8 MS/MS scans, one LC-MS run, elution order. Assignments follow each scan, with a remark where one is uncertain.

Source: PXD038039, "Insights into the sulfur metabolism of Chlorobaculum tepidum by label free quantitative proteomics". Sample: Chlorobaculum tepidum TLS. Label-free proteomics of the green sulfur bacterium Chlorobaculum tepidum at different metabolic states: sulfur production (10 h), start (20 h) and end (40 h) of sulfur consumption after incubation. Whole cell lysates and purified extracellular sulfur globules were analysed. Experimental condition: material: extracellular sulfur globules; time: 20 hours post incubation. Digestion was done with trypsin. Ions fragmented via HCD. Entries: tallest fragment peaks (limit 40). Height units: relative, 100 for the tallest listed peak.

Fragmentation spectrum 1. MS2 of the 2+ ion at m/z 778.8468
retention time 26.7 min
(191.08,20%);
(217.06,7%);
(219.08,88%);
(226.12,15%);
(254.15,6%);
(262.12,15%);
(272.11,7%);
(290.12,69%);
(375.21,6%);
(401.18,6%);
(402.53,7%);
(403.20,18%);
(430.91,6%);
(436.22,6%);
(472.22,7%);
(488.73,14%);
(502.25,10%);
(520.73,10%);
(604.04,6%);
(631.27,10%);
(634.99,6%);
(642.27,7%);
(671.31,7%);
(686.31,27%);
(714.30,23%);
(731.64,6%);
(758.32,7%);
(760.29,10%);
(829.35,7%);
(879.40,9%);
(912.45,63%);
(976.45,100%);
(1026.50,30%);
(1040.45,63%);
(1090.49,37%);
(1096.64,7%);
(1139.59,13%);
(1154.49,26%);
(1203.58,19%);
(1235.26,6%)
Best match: M[Oxidation]AALNPNATMSM[Dioxidation]TR (confidence 20%) / M[Oxidation]AALNPNATM[Dioxidation]SMTR (confidence 15%)
These differ only in where the modification sits.
Identified fragments, assuming the first:
(191.08,20%) "a_2";
(217.06,7%) "n/a";
(219.08,88%) "b_2";
(226.12,15%) "b_3-CH4SO";
(254.15,6%) "n/a";
(262.12,15%) "a_3";
(272.11,7%) "b_3-H2O";
(290.12,69%) "b_3";
(375.21,6%) "a_4";
(401.18,6%) "n/a";
(402.53,7%) "n/a";
(403.20,18%) "b_4";
(430.91,6%) "n/a";
(436.22,6%) "n/a";
(472.22,7%) "n/a";
(488.73,14%) "n/a";
(502.25,10%) "n/a";
(520.73,10%) "y_9²⁺";
(604.04,6%) "n/a";
(631.27,10%) "n/a";
(634.99,6%) "n/a";
(642.27,7%) "n/a";
(671.31,7%) "n/a";
(686.31,27%) "n/a";
(714.30,23%) "n/a";
(731.64,6%) "n/a";
(758.32,7%) "y_6";
(760.29,10%) "n/a";
(829.35,7%) "y_7";
(879.40,9%) "n/a";
(912.45,63%) "n/a";
(976.45,100%) "n/a";
(1026.50,30%) "n/a";
(1040.45,63%) "y_9";
(1090.49,37%) "n/a";
(1096.64,7%) "n/a";
(1139.59,13%) "n/a";
(1154.49,26%) "y_10";
(1203.58,19%) "n/a";
(1235.26,6%) "n/a"

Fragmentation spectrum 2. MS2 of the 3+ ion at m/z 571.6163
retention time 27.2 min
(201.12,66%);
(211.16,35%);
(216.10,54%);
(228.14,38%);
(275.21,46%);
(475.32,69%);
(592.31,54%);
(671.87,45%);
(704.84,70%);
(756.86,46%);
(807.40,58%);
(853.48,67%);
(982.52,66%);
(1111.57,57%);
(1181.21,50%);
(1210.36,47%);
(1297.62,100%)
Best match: VTSQN[Deamidated]AEESYQSLKK (confidence 90%)
Formula: C72H117N19O29; Monoisotopic mass: 1711.8265 Da; Explained intensity: 72%; Protein match: Probable chaperone protein ClpB 2 (clpB2, Q8KA87); Position in protein: 152-166
Identified fragments:
(201.12,66%) "b_2";
(211.16,35%) "n/a";
(216.10,54%) "int SQ";
(228.14,38%) "n/a";
(275.21,46%) "y_2";
(475.32,69%) "y_4";
(592.31,54%) "n/a";
(671.87,45%) "n/a";
(704.84,70%) "y_12-NH3²⁺";
(756.86,46%) "y_13²⁺";
(807.40,58%) "y_14²⁺";
(853.48,67%) "y_7";
(982.52,66%) "y_8";
(1111.57,57%) "y_9";
(1181.21,50%) "n/a";
(1210.36,47%) "n/a";
(1297.62,100%) "y_11"

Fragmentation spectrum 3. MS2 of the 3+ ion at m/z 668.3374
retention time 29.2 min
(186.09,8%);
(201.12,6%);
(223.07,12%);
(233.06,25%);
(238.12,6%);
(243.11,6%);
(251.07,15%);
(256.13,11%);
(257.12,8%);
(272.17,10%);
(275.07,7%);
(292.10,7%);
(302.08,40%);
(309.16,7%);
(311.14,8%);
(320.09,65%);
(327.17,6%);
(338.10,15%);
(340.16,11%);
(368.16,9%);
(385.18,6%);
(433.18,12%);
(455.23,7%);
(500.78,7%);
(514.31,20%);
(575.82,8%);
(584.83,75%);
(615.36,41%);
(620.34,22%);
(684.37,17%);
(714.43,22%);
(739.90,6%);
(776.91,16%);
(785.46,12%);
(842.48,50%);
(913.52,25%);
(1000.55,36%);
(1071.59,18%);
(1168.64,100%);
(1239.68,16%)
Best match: M[Dioxidation]SSLGQGAAPASAGAVTGGKPR (confidence 90%)
Formula: C81H139N27O30S; Monoisotopic mass: 2001.9902 Da; Explained intensity: 88%; Protein match: Cytochrome b6-f complex iron-sulfur subunit (petC, Q9F722); Position in protein: 13-34
Identified fragments:
(186.09,8%) "int GQ";
(201.12,6%) "int SL";
(223.07,12%) "a_2";
(233.06,25%) "b_2-H2O";
(238.12,6%) "int PAS-H2O";
(243.11,6%) "int GQG";
(251.07,15%) "b_2";
(256.13,11%) "int PAS";
(257.12,8%) "int QGA";
(272.17,10%) "y_2";
(275.07,7%) "n/a";
(292.10,7%) "n/a";
(302.08,40%) "n/a";
(309.16,7%) "n/a";
(311.14,8%) "n/a";
(320.09,65%) "b_3-H2O";
(327.17,6%) "int APAS";
(338.10,15%) "b_3";
(340.16,11%) "n/a";
(368.16,9%) "n/a";
(385.18,6%) "n/a";
(433.18,12%) "b_4-H2O";
(455.23,7%) "int PASAGA";
(500.78,7%) "y_11²⁺";
(514.31,20%) "y_5";
(575.82,8%) "y_13-H2O²⁺";
(584.83,75%) "y_13²⁺";
(615.36,41%) "y_6";
(620.34,22%) "y_14²⁺";
(684.37,17%) "y_16²⁺";
(714.43,22%) "y_7";
(739.90,6%) "y_17-NH3²⁺";
(776.91,16%) "y_18²⁺";
(785.46,12%) "y_8";
(842.48,50%) "y_9";
(913.52,25%) "y_10";
(1000.55,36%) "y_11";
(1071.59,18%) "y_12";
(1168.64,100%) "y_13";
(1239.68,16%) "y_14"

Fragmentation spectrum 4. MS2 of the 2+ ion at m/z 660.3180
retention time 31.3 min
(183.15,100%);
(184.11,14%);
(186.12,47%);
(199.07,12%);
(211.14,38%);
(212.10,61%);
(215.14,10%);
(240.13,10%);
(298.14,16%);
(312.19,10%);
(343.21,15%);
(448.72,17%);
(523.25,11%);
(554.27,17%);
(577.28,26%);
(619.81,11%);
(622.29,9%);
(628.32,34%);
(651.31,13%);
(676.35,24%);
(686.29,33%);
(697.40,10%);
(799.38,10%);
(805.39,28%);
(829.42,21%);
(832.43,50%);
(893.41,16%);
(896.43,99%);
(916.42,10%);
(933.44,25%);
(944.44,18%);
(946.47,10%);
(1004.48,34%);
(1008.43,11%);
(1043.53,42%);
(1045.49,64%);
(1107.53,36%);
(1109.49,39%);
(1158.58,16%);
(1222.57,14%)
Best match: PLTDGDRPM[Oxidation]SSK (confidence 55%) / PLTDGDRP[Oxidation]MSSK (confidence 5%)
These differ only in where the modification sits.
Identified fragments, assuming the first:
(183.15,100%) "a_2";
(184.11,14%) "n/a";
(186.12,47%) "n/a";
(199.07,12%) "n/a";
(211.14,38%) "b_2";
(212.10,61%) "n/a";
(215.14,10%) "n/a";
(240.13,10%) "n/a";
(298.14,16%) "n/a";
(312.19,10%) "b_3";
(343.21,15%) "n/a";
(448.72,17%) "n/a";
(523.25,11%) "n/a";
(554.27,17%) "n/a";
(577.28,26%) "n/a";
(619.81,11%) "n/a";
(622.29,9%) "n/a";
(628.32,34%) "p-CH4SO²⁺";
(651.31,13%) "p-H2O²⁺";
(676.35,24%) "n/a";
(686.29,33%) "n/a";
(697.40,10%) "n/a";
(799.38,10%) "n/a";
(805.39,28%) "n/a";
(829.42,21%) "y_8-CH4SO";
(832.43,50%) "n/a";
(893.41,16%) "y_8";
(896.43,99%) "n/a";
(916.42,10%) "n/a";
(933.44,25%) "n/a";
(944.44,18%) "y_9-CH4SO";
(946.47,10%) "n/a";
(1004.48,34%) "n/a";
(1008.43,11%) "n/a";
(1043.53,42%) "n/a";
(1045.49,64%) "y_10-CH4SO";
(1107.53,36%) "n/a";
(1109.49,39%) "y_10";
(1158.58,16%) "y_11-CH4SO";
(1222.57,14%) "y_11"

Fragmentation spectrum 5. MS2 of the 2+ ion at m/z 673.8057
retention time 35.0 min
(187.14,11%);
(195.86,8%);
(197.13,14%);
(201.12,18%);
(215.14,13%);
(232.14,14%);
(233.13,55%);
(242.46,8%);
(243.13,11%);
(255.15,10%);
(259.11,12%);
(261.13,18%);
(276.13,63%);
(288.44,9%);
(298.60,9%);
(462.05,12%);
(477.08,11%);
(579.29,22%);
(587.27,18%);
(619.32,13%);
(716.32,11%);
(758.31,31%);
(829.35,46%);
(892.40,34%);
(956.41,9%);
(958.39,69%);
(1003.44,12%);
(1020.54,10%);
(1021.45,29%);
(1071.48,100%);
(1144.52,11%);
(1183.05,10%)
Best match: FQIEAGM[Dioxidation]EYAR (confidence 40%)
Identified fragments:
(187.14,11%) "n/a";
(195.86,8%) "n/a";
(197.13,14%) "n/a";
(201.12,18%) "n/a";
(215.14,13%) "int IE-CO";
(232.14,14%) "n/a";
(233.13,55%) "n/a";
(242.46,8%) "n/a";
(243.13,11%) "int IE";
(255.15,10%) "n/a";
(259.11,12%) "b_2-NH3";
(261.13,18%) "n/a";
(276.13,63%) "b_2";
(288.44,9%) "n/a";
(298.60,9%) "n/a";
(462.05,12%) "n/a";
(477.08,11%) "n/a";
(579.29,22%) "n/a";
(587.27,18%) "n/a";
(619.32,13%) "n/a";
(716.32,11%) "n/a";
(758.31,31%) "y_6";
(829.35,46%) "y_7";
(892.40,34%) "n/a";
(956.41,9%) "n/a";
(958.39,69%) "y_8";
(1003.44,12%) "n/a";
(1020.54,10%) "n/a";
(1021.45,29%) "n/a";
(1071.48,100%) "y_9";
(1144.52,11%) "n/a";
(1183.05,10%) "n/a"

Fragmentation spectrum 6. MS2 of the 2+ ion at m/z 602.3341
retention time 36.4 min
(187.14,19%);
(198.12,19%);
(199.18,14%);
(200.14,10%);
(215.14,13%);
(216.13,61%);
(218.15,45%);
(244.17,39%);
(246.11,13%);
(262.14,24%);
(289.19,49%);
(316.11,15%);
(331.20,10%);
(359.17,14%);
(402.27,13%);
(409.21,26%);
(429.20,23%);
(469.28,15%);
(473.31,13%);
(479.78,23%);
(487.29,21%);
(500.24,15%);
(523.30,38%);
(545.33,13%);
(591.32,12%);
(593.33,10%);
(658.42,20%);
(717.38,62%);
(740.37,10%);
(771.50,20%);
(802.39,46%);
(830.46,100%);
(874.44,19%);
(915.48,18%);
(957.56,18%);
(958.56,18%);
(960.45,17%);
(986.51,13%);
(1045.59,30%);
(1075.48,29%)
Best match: SASKLDEAIAAK (confidence 99%)
Formula: C51H90N14O19; Monoisotopic mass: 1202.6507 Da; Explained intensity: 66%; Protein match: Sulfur oxidation protein SoxY (soxY, Q8KDM9); Position in protein: 39-50; Peptide ends: one end was not made by the enzyme
Identified fragments:
(187.14,19%) "n/a";
(198.12,19%) "int SK-H2O";
(199.18,14%) "n/a";
(200.14,10%) "y_2-H2O";
(215.14,13%) "n/a";
(216.13,61%) "int SK";
(218.15,45%) "y_2";
(244.17,39%) "n/a";
(246.11,13%) "b_3";
(262.14,24%) "n/a";
(289.19,49%) "y_3";
(316.11,15%) "int DEA";
(331.20,10%) "n/a";
(359.17,14%) "n/a";
(402.27,13%) "y_4";
(409.21,26%) "n/a";
(429.20,23%) "int LDEA";
(469.28,15%) "b_5-H2O";
(473.31,13%) "y_5";
(479.78,23%) "y_9²⁺";
(487.29,21%) "b_5";
(500.24,15%) "n/a";
(523.30,38%) "y_10²⁺";
(545.33,13%) "n/a";
(591.32,12%) "n/a";
(593.33,10%) "p-H2O²⁺";
(658.42,20%) "n/a";
(717.38,62%) "y_7";
(740.37,10%) "n/a";
(771.50,20%) "n/a";
(802.39,46%) "b_8";
(830.46,100%) "y_8";
(874.44,19%) "n/a";
(915.48,18%) "b_9";
(957.56,18%) "n/a";
(958.56,18%) "y_9";
(960.45,17%) "n/a";
(986.51,13%) "b_10";
(1045.59,30%) "y_10";
(1075.48,29%) "n/a"

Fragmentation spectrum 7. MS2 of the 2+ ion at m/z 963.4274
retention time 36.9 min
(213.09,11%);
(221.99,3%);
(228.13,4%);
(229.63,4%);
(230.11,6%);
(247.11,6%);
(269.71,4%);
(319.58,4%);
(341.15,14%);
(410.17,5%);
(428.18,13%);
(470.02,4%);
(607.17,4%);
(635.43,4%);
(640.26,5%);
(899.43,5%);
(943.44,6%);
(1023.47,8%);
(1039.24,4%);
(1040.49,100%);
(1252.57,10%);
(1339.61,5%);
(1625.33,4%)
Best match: VM[Oxidation]PDQSPDPYFQQW[Oxidation]R (confidence 35%)
Identified fragments:
(213.09,11%) "int PD";
(221.99,3%) "n/a";
(228.13,4%) "n/a";
(229.63,4%) "n/a";
(230.11,6%) "n/a";
(247.11,6%) "b_2";
(269.71,4%) "n/a";
(319.58,4%) "n/a";
(341.15,14%) "int PDQ";
(410.17,5%) "n/a";
(428.18,13%) "int PDQS";
(470.02,4%) "n/a";
(607.17,4%) "n/a";
(635.43,4%) "n/a";
(640.26,5%) "int PDQSPD";
(899.43,5%) "n/a";
(943.44,6%) "y_6";
(1023.47,8%) "y_7-NH3";
(1039.24,4%) "n/a";
(1040.49,100%) "y_7";
(1252.57,10%) "y_9";
(1339.61,5%) "y_10";
(1625.33,4%) "n/a"

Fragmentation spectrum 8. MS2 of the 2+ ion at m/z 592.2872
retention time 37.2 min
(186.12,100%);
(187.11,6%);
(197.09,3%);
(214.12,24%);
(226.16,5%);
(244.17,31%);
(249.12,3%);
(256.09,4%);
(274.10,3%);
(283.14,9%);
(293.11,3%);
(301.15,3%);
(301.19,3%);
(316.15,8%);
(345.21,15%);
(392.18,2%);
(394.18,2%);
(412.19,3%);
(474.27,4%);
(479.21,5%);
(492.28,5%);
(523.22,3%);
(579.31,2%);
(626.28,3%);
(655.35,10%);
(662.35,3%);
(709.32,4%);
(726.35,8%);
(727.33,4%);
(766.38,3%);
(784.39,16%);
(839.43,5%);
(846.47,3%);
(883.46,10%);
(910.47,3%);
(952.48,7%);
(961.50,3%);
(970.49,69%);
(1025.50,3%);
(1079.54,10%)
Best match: GTDAIM[Oxidation]W[Dioxidation]TIK (confidence 35%)
Identified fragments:
(186.12,100%) "n/a";
(187.11,6%) "n/a";
(197.09,3%) "n/a";
(214.12,24%) "n/a";
(226.16,5%) "n/a";
(244.17,31%) "n/a";
(249.12,3%) "n/a";
(256.09,4%) "b_3-H2O";
(274.10,3%) "b_3";
(283.14,9%) "n/a";
(293.11,3%) "n/a";
(301.15,3%) "n/a";
(301.19,3%) "n/a";
(316.15,8%) "n/a";
(345.21,15%) "n/a";
(392.18,2%) "n/a";
(394.18,2%) "n/a";
(412.19,3%) "n/a";
(474.27,4%) "n/a";
(479.21,5%) "n/a";
(492.28,5%) "n/a";
(523.22,3%) "n/a";
(579.31,2%) "y_4";
(626.28,3%) "n/a";
(655.35,10%) "n/a";
(662.35,3%) "y_5-CH4SO";
(709.32,4%) "y_5-NH3";
(726.35,8%) "y_5";
(727.33,4%) "n/a";
(766.38,3%) "n/a";
(784.39,16%) "n/a";
(839.43,5%) "y_6";
(846.47,3%) "y_7-CH4SO";
(883.46,10%) "n/a";
(910.47,3%) "y_7";
(952.48,7%) "n/a";
(961.50,3%) "y_8-CH4SO";
(970.49,69%) "n/a";
(1025.50,3%) "y_8";
(1079.54,10%) "n/a"